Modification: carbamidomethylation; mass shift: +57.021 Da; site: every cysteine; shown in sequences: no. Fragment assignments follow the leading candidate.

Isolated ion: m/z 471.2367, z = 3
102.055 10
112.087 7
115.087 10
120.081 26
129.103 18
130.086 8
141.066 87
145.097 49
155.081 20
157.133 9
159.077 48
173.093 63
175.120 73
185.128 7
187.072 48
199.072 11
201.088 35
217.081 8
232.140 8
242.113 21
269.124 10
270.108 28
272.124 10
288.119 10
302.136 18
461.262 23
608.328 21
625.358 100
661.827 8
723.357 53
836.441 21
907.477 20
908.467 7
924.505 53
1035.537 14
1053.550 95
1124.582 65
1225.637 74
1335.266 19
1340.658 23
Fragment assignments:
y4+: 625.358
y8+: 1053.550
y10+: 1225.637
y1+: 175.120
y9+: 1124.582
internal TA: 173.093
y5-NH3+: 723.357
y7+: 924.505
internal TA-CO: 145.097
a2+: 159.077
b2+: 187.072
internal AE: 201.088
b3-H2O+: 270.108
Imm-F: 120.081
y3-NH3+: 461.262
y11+: 1340.658
y6-NH3+: 836.441
y4-NH3+: 608.328
y7-NH3+: 907.477
internal TA-H2O: 155.081
internal TAE: 302.136
y8-H2O+: 1035.537
internal DT-H2O: 199.072
Imm-E: 102.055
internal AEA: 272.124
b3+: 288.119
internal AL-CO: 157.133
y11-H2O++: 661.827
internal DT: 217.081
internal AL: 185.128
Imm-R-NH3: 112.087
Matches:
  ADTAEALDFFRR - 99%
Mods: none
Molecular formula: C62H94N18O20
Theoretical neutral mass: 1410.6892 Da
Error: -0.6 ppm
Explained intensity: 85%
Cleavages seen: 7 of 11
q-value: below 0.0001
Source protein: alcohol dehydrogenase (BJF96_g4110, A0A2J8CIU0)
Stretches of unproven order: A6-D8, F9-R11

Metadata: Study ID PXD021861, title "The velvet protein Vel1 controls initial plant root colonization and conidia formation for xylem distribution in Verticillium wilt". Biological source: Verticillium dahliae JR2. Experimental condition: strain: JR2; material: mycelium; medium: potato dextrose medium; time: 72 h growth; extract: GFP-Trap affinity pull-down. Proteolytic enzyme: trypsin. The instrument in this experiment was Q Exactive HF. These are deconvoluted peaks, so an ion of higher charge, the precursor included, can appear at its 1+ m/z.